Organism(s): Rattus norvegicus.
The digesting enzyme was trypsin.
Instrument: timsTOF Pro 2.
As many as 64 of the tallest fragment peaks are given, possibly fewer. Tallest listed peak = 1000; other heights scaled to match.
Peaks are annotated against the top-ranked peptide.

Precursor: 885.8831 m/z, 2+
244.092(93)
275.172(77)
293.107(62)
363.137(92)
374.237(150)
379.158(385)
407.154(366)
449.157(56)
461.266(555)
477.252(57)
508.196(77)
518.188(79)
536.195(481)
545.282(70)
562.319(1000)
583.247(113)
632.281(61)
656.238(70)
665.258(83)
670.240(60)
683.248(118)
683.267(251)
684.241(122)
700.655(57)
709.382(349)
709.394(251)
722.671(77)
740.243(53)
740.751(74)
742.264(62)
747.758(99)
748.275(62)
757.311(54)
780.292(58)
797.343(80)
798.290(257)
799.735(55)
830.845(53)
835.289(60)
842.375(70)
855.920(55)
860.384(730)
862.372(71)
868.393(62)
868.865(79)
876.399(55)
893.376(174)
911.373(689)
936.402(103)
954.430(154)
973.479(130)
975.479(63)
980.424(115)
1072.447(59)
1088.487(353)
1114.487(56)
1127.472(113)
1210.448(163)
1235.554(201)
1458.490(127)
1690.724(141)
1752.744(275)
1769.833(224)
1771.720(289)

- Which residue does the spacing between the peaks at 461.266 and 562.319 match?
  Gap: 101.053 | Match: threonine (T) | Residue mass: 101.048

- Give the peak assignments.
  y2	275.172
y3	374.237
y4	461.266
y5	562.319
y6	709.382
y7	860.384
y9	1088.487
y10	1235.554
b3	244.092
b4	407.154
b5	536.195
b6	683.267
b7	798.290
b8	911.373
y5-NH3	545.282
y7-H2O	842.375
b5-H2O	518.188
b6-H2O	665.258
b7-H2O	780.292
b8-H2O	893.376
a4	379.158

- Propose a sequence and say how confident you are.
  DAGYEFDIC[+47.9847]FTSVQK [probable, 90%]